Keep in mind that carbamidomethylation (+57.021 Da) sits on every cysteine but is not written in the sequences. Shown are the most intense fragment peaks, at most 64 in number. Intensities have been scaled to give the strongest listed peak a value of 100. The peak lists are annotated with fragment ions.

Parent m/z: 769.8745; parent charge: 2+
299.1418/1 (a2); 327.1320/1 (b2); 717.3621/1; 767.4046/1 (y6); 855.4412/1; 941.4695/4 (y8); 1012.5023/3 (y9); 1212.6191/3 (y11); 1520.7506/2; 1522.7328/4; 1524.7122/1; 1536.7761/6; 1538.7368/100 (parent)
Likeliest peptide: YYSIASSSK[hydroxyisobutyryl]VHPN
Confidence: low
Close rivals: none
Measured neutral mass: 1537.734 Da

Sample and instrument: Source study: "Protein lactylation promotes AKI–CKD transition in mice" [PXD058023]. The specimen is from Mus musculus. The sample: material: kidney. Protease: trypsin. Instrument of acquisition: timsTOF Pro. The software merged each recognised isotope cluster into one peak at charge 1.